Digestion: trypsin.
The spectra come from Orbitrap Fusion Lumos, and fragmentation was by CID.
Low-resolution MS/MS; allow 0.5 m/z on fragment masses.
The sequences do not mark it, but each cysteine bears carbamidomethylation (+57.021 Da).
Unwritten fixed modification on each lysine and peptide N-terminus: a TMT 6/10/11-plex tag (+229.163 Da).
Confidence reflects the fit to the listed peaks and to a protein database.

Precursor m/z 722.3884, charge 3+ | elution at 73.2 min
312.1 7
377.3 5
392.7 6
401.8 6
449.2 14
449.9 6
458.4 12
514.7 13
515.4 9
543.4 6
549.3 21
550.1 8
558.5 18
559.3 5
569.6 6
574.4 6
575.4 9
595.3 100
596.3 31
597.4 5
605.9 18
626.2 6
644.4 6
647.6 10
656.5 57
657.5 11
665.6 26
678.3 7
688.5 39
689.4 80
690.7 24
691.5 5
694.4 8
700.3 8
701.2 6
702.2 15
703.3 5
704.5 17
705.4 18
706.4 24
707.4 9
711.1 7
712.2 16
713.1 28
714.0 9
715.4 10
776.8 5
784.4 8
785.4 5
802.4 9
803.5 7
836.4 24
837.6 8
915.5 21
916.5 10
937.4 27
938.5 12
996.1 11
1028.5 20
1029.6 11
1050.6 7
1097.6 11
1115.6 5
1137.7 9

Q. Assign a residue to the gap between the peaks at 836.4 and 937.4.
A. The peaks are 101.0 apart, matching threonine (T) with residue mass 101.0.

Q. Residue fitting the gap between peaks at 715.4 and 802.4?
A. Here the gap is 87.0, a match for serine (S) with its residue mass of 87.0.

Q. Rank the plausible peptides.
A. GQQGDSLLSLTLQPGEHR
Conf.: 99%
Lower-ranked matches: none found

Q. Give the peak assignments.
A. y5 at 595.3, b11-H2O(2+) at 656.5, y5+i at 596.3, b12-H2O(2+) at 713.1, y8 at 937.4, b11(2+) at 665.6, y7 at 836.4, b7 at 915.5, b9-H2O(2+) at 549.3, b8 at 1028.5, y6-H2O at 705.4, b10-H2O(2+) at 605.9, b9(2+) at 558.5, y8+i at 938.5, b7(2+) at 458.4, b17(2+) at 996.1, b8+i at 1029.6, b9-H2O at 1097.6, b7+i at 916.5, b5 at 715.4, b6 at 802.4, y10 at 1137.7, a3 at 515.4, y7+i at 837.6, b6-H2O at 784.4, y2 at 312.1, y9 at 1050.6, b3 at 543.4, b9 at 1115.6

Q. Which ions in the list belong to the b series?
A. b3, b5, b6, b7, b8, b9, b11 and b17.

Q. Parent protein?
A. DUF3370 domain-containing protein (Synpcc7942_1604, Q31MT5), residues 400 to 417 (not unique: other genes encoding it, 1).

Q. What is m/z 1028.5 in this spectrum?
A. The signal at m/z 1028.5 corresponds to b8, namely the first 8 residues (GQQGDSLL), charge 1+.

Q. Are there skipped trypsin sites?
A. None.